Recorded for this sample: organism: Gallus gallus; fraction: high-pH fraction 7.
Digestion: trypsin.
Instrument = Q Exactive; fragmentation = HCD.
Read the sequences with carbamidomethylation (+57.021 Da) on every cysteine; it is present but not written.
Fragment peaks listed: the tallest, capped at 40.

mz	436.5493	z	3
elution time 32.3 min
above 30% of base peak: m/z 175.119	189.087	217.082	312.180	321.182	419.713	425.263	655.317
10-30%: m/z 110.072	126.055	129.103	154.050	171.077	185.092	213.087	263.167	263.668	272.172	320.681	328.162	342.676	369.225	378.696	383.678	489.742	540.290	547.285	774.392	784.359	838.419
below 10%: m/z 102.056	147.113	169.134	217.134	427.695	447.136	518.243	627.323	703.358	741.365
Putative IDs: {"DPVGTPGHAETAR": 0.99}
PTMs: none | Chemical formula: C54H86N18O20 | Intensity explained: 25% | Organism: Gallus gallus
Fragment assignments: 102.056 -> imm. E | 110.072 -> imm. H | 175.119 -> y1 | 185.092 -> a2 | 213.087 -> b2 | 342.676 -> y6^2+ | 419.713 -> y8^2+ | 489.742 -> y10-H2O^2+ | 547.285 -> y5 | 741.365 -> y7 | 838.419 -> y8